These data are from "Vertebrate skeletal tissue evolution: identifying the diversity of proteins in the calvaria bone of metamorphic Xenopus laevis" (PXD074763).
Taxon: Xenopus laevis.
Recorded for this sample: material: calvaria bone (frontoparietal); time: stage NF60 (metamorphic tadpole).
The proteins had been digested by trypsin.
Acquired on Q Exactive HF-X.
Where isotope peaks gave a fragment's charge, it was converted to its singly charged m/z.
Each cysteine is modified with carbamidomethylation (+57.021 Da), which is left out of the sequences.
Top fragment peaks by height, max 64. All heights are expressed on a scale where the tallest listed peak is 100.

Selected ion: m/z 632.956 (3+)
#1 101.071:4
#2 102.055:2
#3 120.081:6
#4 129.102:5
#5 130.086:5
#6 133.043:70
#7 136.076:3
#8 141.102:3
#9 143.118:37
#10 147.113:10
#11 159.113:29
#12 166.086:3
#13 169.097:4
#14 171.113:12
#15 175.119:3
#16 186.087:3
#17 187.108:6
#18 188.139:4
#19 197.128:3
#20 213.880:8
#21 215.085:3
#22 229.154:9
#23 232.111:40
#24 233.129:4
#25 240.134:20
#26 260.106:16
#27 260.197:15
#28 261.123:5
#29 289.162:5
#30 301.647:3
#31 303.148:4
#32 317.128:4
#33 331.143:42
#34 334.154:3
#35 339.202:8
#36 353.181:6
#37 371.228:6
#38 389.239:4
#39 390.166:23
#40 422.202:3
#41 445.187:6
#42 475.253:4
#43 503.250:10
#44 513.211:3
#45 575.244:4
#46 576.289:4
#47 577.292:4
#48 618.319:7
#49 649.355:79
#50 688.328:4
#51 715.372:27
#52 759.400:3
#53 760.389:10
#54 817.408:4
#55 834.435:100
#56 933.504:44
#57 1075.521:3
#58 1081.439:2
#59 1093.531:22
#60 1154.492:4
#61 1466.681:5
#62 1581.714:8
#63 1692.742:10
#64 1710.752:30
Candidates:
1) SVEDQLNSEGTPSLENR plus a sodium ion in place of a proton (+21.982 Da), site not determined - probable
Identified fragments: imm(Q) (101.071), imm(E) (102.055), a2 (159.113), b2-18 (169.097), y1 (175.119), b2 (187.108), y2 (289.162), y5 (618.319), y6 (715.372), b10 (1081.439), y13 (1466.681), y14 (1581.714), y15-18 (1692.742), y15 (1710.752)